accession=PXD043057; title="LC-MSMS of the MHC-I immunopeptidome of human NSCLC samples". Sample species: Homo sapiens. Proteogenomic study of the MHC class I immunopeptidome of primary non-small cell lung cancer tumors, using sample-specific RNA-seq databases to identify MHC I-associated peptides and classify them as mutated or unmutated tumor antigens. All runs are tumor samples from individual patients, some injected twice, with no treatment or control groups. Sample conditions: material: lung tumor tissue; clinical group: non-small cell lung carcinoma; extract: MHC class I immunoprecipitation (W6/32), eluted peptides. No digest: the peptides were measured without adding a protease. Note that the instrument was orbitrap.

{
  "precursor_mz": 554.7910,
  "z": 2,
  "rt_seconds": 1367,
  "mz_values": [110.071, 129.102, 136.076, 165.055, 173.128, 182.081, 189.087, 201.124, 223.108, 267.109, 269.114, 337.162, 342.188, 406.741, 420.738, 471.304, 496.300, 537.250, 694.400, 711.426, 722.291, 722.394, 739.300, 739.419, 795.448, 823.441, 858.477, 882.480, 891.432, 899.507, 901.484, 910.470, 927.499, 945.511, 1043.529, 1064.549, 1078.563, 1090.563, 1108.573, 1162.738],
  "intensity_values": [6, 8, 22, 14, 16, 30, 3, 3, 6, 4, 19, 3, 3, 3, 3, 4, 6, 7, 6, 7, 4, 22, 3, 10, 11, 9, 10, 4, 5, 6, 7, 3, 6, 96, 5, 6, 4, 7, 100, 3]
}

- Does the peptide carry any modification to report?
  None to report.

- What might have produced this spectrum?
  SLRRPETSY (0.99)

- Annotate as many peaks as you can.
  182.081	y1 +Y
269.114	y2 +S
201.124	b2 +SL
739.419	b6
420.738	b7++ +T
927.499	b8 +S
891.432	y7-NH3
496.300	b4-NH3
722.394	b6-NH3
823.441	b7-NH3
910.470	b8-NH3
173.128	a2
711.426	a6
899.507	a8
1108.573	prec
136.076	immonium Y

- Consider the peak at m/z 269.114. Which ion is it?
  m/z 269.114 is identified as y2, representing the last 2 residues (SY), charge 1+.

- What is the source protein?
  Tenascin (TNC, P24821), residues 760 to 768.

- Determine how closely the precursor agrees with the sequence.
  Theory gives m/z 554.7909; the error is then +0.2 ppm.